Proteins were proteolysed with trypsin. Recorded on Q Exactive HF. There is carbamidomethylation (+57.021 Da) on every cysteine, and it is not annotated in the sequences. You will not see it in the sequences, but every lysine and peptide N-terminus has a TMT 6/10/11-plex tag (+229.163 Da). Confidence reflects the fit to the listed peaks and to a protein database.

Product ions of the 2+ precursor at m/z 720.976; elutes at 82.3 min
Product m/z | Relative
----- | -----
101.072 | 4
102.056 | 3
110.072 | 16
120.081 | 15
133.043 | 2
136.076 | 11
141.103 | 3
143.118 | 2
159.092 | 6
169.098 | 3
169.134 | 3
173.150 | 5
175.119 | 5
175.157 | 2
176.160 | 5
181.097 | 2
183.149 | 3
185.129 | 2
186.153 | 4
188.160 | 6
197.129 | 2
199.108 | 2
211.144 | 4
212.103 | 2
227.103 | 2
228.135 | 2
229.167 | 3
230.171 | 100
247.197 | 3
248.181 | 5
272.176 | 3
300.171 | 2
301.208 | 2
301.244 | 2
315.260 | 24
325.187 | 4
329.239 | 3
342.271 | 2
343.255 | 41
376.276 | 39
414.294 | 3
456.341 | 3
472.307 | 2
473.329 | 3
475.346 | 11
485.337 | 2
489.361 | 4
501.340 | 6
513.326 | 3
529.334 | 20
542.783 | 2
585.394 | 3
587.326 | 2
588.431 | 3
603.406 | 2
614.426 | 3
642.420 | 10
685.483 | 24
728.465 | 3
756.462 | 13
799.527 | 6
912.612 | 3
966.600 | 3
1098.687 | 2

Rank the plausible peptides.
1. IWLNPLVK | 0.99

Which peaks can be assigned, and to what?
y1 376.276, y2 475.346, y3 588.431, y4 685.483, y5 799.527, y6 912.612, y7 1098.687, b1 343.255, b2 529.334, b3 642.420, b4 756.462, b6 966.600, a1 315.260, a2 501.340, a3 614.426, a4 728.465, PL-28 internal 183.149, PL internal 211.144, NP internal 212.103, LN internal 228.135, WL-28 internal 272.176, WL internal 300.171, LNP internal 325.187, W immonium 159.092, whole tag 230.171

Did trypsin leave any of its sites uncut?
Zero.

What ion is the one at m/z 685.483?
The peak at m/z 685.483 comes from y4, that is, the last 4 residues (PLVK), charge 1+.